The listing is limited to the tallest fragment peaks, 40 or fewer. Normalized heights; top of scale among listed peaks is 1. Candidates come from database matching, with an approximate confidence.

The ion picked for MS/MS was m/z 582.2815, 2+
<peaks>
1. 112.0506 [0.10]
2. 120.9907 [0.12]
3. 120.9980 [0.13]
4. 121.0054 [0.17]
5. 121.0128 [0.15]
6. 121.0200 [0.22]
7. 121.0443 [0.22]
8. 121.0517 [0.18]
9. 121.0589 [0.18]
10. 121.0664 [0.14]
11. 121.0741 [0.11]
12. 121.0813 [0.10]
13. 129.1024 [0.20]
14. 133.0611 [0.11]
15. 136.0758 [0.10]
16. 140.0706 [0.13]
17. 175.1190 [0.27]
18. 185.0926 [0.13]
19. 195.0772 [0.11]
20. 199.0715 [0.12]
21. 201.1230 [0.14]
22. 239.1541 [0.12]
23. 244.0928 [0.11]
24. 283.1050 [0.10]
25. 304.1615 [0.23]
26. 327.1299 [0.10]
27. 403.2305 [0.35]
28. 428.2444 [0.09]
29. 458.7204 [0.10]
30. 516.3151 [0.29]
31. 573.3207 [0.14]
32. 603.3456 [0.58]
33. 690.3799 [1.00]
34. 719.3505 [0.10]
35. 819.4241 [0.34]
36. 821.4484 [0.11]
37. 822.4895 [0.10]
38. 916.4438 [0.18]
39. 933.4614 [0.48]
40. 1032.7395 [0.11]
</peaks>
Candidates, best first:
1. ETNESSIVER - 99%
Mods: none | Bonds covered: 8 of 9 | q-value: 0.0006 | Protein match: Adenomatous polyposis coli protein (APC, P25054) | Species: Homo sapiens | Measured neutral mass: 1162.548 Da | Order taken from the database: E1-T2
Marked peaks:
<peaks>
1. 112.0506 [0.10] unknown
2. 120.9907 [0.12] unknown
3. 120.9980 [0.13] unknown
4. 121.0054 [0.17] unknown
5. 121.0128 [0.15] unknown
6. 121.0200 [0.22] unknown
7. 121.0443 [0.22] unknown
8. 121.0517 [0.18] unknown
9. 121.0589 [0.18] unknown
10. 121.0664 [0.14] unknown
11. 121.0741 [0.11] unknown
12. 121.0813 [0.10] unknown
13. 129.1024 [0.20] unknown
14. 133.0611 [0.11] unknown
15. 136.0758 [0.10] unknown
16. 140.0706 [0.13] unknown
17. 175.1190 [0.27] y1
18. 185.0926 [0.13] unknown
19. 195.0772 [0.11] unknown
20. 199.0715 [0.12] unknown
21. 201.1230 [0.14] int. SI
22. 239.1541 [0.12] unknown
23. 244.0928 [0.11] int. NE
24. 283.1050 [0.10] unknown
25. 304.1615 [0.23] y2
26. 327.1299 [0.10] b3-H2O
27. 403.2305 [0.35] y3
28. 428.2444 [0.09] unknown
29. 458.7204 [0.10] y8-NH3^2
30. 516.3151 [0.29] y4
31. 573.3207 [0.14] unknown
32. 603.3456 [0.58] y5
33. 690.3799 [1.00] y6
34. 719.3505 [0.10] unknown
35. 819.4241 [0.34] y7
36. 821.4484 [0.11] unknown
37. 822.4895 [0.10] unknown
38. 916.4438 [0.18] y8-NH3
39. 933.4614 [0.48] y8
40. 1032.7395 [0.11] unknown
</peaks>

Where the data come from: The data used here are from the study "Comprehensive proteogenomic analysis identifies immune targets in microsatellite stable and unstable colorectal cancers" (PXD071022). The biological source of the sample is Homo sapiens. These are peptides measured without any protease digest. Note that the instrument was Orbitrap Ascend.